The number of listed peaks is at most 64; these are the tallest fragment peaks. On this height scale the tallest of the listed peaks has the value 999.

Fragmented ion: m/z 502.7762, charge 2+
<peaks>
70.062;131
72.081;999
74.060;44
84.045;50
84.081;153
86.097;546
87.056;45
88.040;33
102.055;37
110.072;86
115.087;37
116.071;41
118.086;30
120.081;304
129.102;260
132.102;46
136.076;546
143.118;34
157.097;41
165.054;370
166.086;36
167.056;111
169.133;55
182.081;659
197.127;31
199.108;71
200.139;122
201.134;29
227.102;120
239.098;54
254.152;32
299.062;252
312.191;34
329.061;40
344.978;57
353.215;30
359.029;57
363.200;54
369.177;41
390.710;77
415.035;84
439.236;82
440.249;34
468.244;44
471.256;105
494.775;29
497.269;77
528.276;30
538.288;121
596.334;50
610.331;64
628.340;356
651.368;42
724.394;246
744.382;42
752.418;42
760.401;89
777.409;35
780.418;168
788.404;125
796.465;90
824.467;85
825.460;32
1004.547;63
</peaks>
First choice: NLKDPVGVY (highly likely, 90%)
Mods: none; Calculated mass: 1003.5338 Da; Mass error: +4.0 ppm; Order taken from the database: N1-L2, K3-D4, P5-G7
Fragment ions: y1 182.081 | y7 777.409 | b4 471.256 | b7 724.394 | y7-NH3 760.401 | a1 87.056 | a2 200.139 | parent 1004.547 | int. VG-CO 129.102 | int. VG 157.097 | int. PV-CO 169.133 | int. PV 197.127 | int. PVG 254.152 | int. PVGV 353.215 | int. DPVG 369.177 | int. KDPV 440.249 | imm. P 70.062 | imm. V 72.081 | imm. K-NH3 84.081 | imm. L/I 86.097 | imm. D 88.040 | imm. Y 136.076

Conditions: The sample was prepared from Homo sapiens. The sample: extract: MHC class I immunoprecipitated peptides. The peptides were not produced by a protease digestion step. The measurements were made on orbitrap.